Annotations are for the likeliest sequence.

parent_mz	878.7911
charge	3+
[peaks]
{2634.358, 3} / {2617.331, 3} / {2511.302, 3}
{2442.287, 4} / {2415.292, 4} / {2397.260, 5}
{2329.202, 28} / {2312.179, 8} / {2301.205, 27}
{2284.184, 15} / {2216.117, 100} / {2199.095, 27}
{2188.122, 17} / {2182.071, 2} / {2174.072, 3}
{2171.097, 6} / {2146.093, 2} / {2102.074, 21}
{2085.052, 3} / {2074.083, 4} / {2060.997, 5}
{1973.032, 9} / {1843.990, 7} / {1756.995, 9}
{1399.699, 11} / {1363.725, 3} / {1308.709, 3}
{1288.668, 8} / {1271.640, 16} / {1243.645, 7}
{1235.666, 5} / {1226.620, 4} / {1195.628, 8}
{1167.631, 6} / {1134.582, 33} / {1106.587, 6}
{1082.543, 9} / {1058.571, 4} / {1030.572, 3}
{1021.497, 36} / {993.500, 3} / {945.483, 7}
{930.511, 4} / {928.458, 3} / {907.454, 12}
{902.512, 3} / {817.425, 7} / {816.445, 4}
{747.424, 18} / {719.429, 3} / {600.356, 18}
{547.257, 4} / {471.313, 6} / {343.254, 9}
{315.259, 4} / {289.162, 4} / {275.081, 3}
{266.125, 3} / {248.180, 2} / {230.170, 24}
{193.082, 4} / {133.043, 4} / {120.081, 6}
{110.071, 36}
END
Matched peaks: [(193.082, "y2"), (1235.666, "y9"), (1363.725, "y10"), (343.254, "b1"), (471.313, "b2"), (600.356, "b3"), (747.424, "b4"), (907.454, "b5"), (1021.497, "b6"), (1134.582, "b7"), (1271.640, "b8"), (1399.699, "b9"), (1843.990, "b11"), (1973.032, "b12"), (2102.074, "b13"), (2216.117, "b14"), (2329.202, "b15"), (2442.287, "b16"), (2085.052, "b13-NH3"), (2199.095, "b14-NH3"), (2312.179, "b15-NH3"), (2511.302, "b17-H2O"), (315.259, "a1"), (719.429, "a4"), (993.500, "a6"), (1106.587, "a7"), (1243.645, "a8"), (2074.083, "a13"), (2188.122, "a14"), (2301.205, "a15"), (2634.358, "precursor"), (266.125, "int(HQ)"), (275.081, "int(C(cam)N)"), (110.071, "imm. H"), (120.081, "imm. F"), (133.043, "imm. C(cam)"), (230.170, "cleaved tag")]
Best hit: (tmt)-IQEFC(cam)NLHQSK(tmt)EENLISS (99%)
Mods: a TMT 6/10/11-plex tag on the N-terminus, carbamidomethylation on C5 and a TMT 6/10/11-plex tag on K11
Molecular formula: C108[13C]8H186N28[15N]2O37S
Calculated monoisotopic mass: 2633.3525 Da
Intensity explained: 80%
Bond coverage: 15 of 17
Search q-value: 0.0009
Protein: Cytosolic Fe-S cluster assembly factor NUBP1 (NUBP1, P53384)
Location: 303-320
Residues the ladder does not order: S10-K11

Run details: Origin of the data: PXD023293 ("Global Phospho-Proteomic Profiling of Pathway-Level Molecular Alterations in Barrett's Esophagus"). Origin (species): Homo sapiens. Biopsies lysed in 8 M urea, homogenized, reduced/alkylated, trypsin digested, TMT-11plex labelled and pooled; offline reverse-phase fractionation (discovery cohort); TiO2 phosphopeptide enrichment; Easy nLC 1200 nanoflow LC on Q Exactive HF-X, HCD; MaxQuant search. Sample conditions: material: esophageal biopsy; multiplexed: Barrett's esophagus, paired adjacent normal and non-Barrett's control biopsies. Proteins were subjected to digestion with trypsin. Analysis was carried out on Q Exactive HF-X. Multiply charged fragments may be listed at their singly charged m/z, since the data were charge-deconvoluted.